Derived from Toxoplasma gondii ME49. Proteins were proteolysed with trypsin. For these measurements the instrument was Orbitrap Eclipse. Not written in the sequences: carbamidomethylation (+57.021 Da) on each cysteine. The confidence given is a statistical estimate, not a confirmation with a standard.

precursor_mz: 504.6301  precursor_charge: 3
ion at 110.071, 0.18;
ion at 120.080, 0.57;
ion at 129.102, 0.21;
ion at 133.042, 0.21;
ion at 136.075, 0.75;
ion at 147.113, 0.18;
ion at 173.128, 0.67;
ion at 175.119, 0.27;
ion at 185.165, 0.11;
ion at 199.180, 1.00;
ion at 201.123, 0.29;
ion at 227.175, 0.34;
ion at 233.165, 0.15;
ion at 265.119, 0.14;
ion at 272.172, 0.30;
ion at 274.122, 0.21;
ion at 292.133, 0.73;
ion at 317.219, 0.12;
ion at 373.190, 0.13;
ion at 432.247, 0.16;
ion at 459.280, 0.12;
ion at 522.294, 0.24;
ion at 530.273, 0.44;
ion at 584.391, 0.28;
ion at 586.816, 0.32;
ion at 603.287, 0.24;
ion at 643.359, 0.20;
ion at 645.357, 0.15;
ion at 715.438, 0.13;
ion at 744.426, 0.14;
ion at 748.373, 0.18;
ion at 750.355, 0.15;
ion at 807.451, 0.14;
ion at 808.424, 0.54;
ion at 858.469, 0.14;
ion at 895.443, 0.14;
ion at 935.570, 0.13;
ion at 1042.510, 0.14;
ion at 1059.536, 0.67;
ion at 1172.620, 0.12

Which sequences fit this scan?
1. LIIISNNCPALRK	99%

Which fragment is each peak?
147.11 [y1]; 584.39 [y5]; 744.43 [y6]; 858.47 [y7]; 1059.54 [y9]; 530.27 [y9++]; 1172.62 [y10]; 586.82 [y10++]; 643.36 [y11++]; 227.18 [b2]; 129.10 [y1-H2O]; 1042.51 [y9-NH3]; 199.18 [a2]; 133.04 [C(cam) immonium]

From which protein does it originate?
Ribosomal protein RPL30 (RPL30, A0A125YGX9), residues 44 to 56.

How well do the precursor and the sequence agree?
Calculated m/z 504.6291 implies an error of +2.0 ppm.

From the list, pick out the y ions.
y1, y5, y6, y7, y9, y10 and y11.

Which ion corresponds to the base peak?
m/z 199.180 corresponds to a2, i.e. the first 2 residues (LI), charge 1+, minus CO.